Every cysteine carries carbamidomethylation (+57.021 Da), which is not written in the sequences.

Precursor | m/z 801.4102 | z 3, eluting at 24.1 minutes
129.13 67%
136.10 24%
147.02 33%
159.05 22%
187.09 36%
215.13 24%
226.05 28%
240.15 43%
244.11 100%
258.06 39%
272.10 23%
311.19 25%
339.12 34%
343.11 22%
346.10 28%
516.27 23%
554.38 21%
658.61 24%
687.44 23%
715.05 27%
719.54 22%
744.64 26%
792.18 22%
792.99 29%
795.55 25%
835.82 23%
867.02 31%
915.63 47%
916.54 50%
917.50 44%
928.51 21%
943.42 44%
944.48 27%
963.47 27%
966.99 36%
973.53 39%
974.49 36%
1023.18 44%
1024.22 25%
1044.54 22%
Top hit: KFAAVAAAEDGAATAEKDAAEAVPK (prob. 90%)
Mods: none; Elemental formula: C104H168N28O37; Calculated mass: 2401.2125 Da; Matched intensity: 39%; Bonds covered: 8 of 24; Protein match: Protein hu-li tai shao (hts, Q02645); Residues: 337-361; Protein's organism: Drosophila melanogaster; Observed mass: 2401.209 Da; Order taken from the database: K1-V5, A6-D10, A12-E16, K17-A20, E21-A22
Ions assigned:
- y1-H2O, 129.13
- y1, 147.02
- y2-H2O, 226.05
- y2, 244.11
- b2-H2O, 258.06
- y5²⁺, 272.10
- y3, 343.11
- b11²⁺, 516.27
- b22³⁺, 687.44
- y15²⁺, 715.05
- b17-H2O²⁺, 792.99
- precursor-H2O³⁺, 795.55
- y9, 928.51
- y20²⁺, 943.42

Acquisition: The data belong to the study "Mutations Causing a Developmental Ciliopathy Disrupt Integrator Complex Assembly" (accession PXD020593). The study covers Drosophila melanogaster and Homo sapiens. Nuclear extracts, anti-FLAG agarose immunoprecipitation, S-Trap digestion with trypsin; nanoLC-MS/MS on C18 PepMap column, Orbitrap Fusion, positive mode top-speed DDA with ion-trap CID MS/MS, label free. Experimental condition: strain: S2. Peptides were generated by digestion with trypsin. Instrument used: Orbitrap Fusion. Fragment masses are of low resolution, good to about 0.5 m/z.